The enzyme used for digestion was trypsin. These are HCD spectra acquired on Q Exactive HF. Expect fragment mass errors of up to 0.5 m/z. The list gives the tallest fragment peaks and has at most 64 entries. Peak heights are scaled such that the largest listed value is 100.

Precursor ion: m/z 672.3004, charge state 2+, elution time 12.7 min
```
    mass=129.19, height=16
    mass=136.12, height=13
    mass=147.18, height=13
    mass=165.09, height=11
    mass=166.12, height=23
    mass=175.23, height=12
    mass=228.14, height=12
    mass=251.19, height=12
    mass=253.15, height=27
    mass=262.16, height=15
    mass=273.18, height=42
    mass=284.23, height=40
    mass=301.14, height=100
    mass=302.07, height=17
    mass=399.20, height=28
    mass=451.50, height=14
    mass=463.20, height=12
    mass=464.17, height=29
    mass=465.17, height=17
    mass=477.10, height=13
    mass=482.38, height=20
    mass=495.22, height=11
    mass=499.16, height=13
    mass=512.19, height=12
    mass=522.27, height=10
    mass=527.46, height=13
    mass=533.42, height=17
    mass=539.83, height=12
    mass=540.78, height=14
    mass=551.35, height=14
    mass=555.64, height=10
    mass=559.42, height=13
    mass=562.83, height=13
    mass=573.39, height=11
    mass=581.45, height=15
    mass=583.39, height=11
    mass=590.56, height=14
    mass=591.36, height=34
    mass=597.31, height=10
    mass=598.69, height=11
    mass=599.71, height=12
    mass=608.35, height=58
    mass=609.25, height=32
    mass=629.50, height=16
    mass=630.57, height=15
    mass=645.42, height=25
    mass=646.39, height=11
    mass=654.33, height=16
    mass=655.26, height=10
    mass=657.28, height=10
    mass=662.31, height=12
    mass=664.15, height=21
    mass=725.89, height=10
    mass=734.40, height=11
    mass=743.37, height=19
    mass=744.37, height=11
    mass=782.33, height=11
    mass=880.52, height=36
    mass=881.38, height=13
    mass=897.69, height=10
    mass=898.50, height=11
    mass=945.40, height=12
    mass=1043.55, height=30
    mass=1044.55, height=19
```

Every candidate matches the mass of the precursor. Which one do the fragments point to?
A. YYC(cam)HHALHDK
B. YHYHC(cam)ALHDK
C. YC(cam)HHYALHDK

B
Matches among the b and y ions: 8 for A, 14 for B and 9 for C.

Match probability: 99%
Ion assignments: 147.18 y1 | 262.16 y2 | 399.20 y3 | 512.19 y4 | 583.39 y5 | 743.37 y6 | 880.52 y7 | 1043.55 y8 | 522.27 y8^2+ | 301.14 b2 | 464.17 b3 | 945.40 b7 | 273.18 a2 | 744.37 y6 iso1 | 881.38 y7 iso1 | 1044.55 y8 iso1